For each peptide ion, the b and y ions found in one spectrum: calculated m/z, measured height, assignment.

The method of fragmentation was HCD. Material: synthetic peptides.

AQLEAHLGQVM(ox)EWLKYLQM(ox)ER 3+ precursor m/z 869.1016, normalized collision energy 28
175.119; 182 (y1),
200.103; 999 (b2),
313.187; 272 (b3),
442.230; 182 (b4),
492.253; 182 (y7++),
513.267; 91 (b5),
579.255; 182 (y4),
641.834; 91 (y9++),
650.326; 454 (b6),
662.322; 182 (b12++),
692.340; 363 (y5),
755.361; 182 (b13++),
763.410; 454 (b7),
820.431; 182 (b8),
855.403; 818 (y6),
921.948; 818 (y14++),
948.490; 182 (b9),
957.483; 182 (b16++),
978.490; 636 (y15++),
983.498; 636 (y7),
1047.019; 545 (y16++),
1082.537; 272 (y17++),
1096.582; 272 (y8),
1147.059; 363 (y18++),
1203.601; 363 (y19++),
1282.661; 182 (y9),
1323.636; 182 (b12)

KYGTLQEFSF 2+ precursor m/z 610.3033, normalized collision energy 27
166.086; 819 (y1),
253.118; 999 (y2),
292.166; 40 (b2),
346.192; 50 (b6++),
349.187; 20 (b3),
400.187; 80 (y3),
410.714; 100 (b7++),
450.235; 60 (b4),
484.248; 30 (b8++),
527.764; 140 (b9++),
563.319; 150 (b5),
657.288; 40 (y5),
691.377; 240 (b6),
770.372; 10 (y6),
820.420; 629 (b7),
967.488; 689 (b8),
1054.520; 430 (b9)

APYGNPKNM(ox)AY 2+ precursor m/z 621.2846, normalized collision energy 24
169.097; 250 (b2),
182.081; 240 (y1),
253.118; 130 (y2),
332.160; 180 (b3),
389.182; 90 (b4),
495.229; 260 (b9++),
503.225; 539 (b5),
514.197; 70 (y4),
530.748; 999 (b10++),
537.240; 160 (y9++),
585.766; 869 (y10++),
728.373; 80 (b7),
739.344; 579 (y6),
853.387; 120 (y7),
910.409; 340 (y8),
989.451; 130 (b9),
1060.488; 120 (b10),
1073.472; 370 (y9)

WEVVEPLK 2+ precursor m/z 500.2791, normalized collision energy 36
147.113; 260 (y1),
260.197; 120 (y2),
316.129; 170 (b2),
357.250; 999 (y3),
415.198; 30 (b3),
486.292; 110 (y4),
585.361; 120 (y5),
684.429; 250 (y6),
813.472; 220 (y7)

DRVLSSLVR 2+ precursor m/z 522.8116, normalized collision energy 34
175.119; 400 (y1),
272.135; 60 (b2),
274.187; 20 (y2),
387.271; 10 (y3),
465.298; 999 (y8++),
484.288; 20 (b4),
561.336; 110 (y5),
658.352; 50 (b6),
674.420; 120 (y6),
771.436; 100 (b7),
773.488; 110 (y7),
870.504; 60 (b8)

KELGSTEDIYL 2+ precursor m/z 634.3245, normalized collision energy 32
132.102; 300 (y1),
258.145; 40 (b2),
295.165; 939 (y2),
371.229; 100 (b3),
428.250; 30 (b4),
430.703; 70 (b8++),
515.282; 60 (b5),
616.330; 70 (b6),
745.373; 120 (b7),
860.400; 999 (b8),
973.484; 949 (b9),
1136.547; 140 (b10)

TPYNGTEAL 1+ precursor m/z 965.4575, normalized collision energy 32
132.102; 170 (y1),
199.108; 799 (b2),
203.139; 80 (y2),
332.182; 60 (y3),
362.171; 889 (b3),
476.214; 999 (b4),
533.235; 629 (b5),
604.294; 150 (y6),
634.283; 350 (b6),
763.326; 370 (b7),
834.363; 260 (b8),
864.410; 300 (y8)

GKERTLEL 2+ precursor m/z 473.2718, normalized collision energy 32
132.102; 559 (y1),
186.124; 220 (b2),
261.145; 50 (y2),
315.166; 70 (b3),
343.203; 140 (b6++),
407.725; 430 (b7++),
444.761; 100 (y7++),
471.267; 100 (b4),
572.315; 160 (b5),
631.377; 210 (y5),
685.399; 609 (b6),
760.420; 999 (y6),
814.442; 769 (b7)

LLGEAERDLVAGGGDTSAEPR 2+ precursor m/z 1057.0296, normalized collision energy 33
175.119; 100 (y1),
227.175; 40 (b2),
272.172; 999 (y2),
284.197; 20 (b3),
401.214; 30 (y3),
413.239; 20 (b4),
472.251; 20 (y4),
484.277; 10 (b5),
559.283; 30 (y5),
660.331; 559 (y6),
750.874; 140 (y15++),
769.420; 50 (b7),
775.358; 10 (y7),
777.892; 10 (b16++),
832.380; 10 (y8),
850.914; 170 (y17++),
884.447; 160 (b8),
889.401; 40 (y9),
943.946; 40 (y19++),
946.422; 100 (y10),
997.531; 30 (b9),
1000.488; 30 (y20++),
1017.460; 160 (y11),
1096.600; 80 (b10),
1116.528; 100 (y12),
1167.637; 50 (b11),
1224.658; 30 (b12),
1229.612; 160 (y13),
1281.680; 20 (b13),
1344.639; 70 (y14),
1453.728; 340 (b15),
1641.808; 20 (b17),
1841.888; 230 (b19)

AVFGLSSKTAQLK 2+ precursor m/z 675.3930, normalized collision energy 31
147.113; 174 (y1),
171.113; 239 (b2),
260.197; 109 (y2),
318.181; 87 (b3),
375.203; 152 (b4),
388.255; 22 (y3),
431.753; 43 (y8++),
459.293; 43 (y4),
488.287; 109 (b5),
516.806; 239 (y10++),
560.340; 109 (y5),
575.319; 65 (b6),
590.340; 999 (y11++),
639.874; 109 (y12++),
688.435; 65 (y6),
775.467; 174 (y7),
862.499; 413 (y8),
891.493; 22 (b9),
975.583; 109 (y9),
1032.605; 304 (y10),
1090.589; 65 (b11),
1179.673; 282 (y11),
1203.673; 43 (b12)

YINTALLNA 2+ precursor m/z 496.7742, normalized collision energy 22
204.098; 789 (y2),
277.155; 170 (b2),
317.182; 220 (y3),
391.198; 70 (b3),
430.266; 100 (y4),
563.282; 360 (b5),
676.366; 999 (b6),
789.451; 380 (b7)

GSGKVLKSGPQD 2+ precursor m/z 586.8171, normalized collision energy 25
330.177; 250 (b4),
429.246; 749 (b5),
503.210; 250 (y5),
514.790; 500 (y10++),
520.298; 749 (b11++),
542.330; 500 (b6),
631.305; 500 (y6),
744.389; 999 (y7),
843.457; 999 (y8)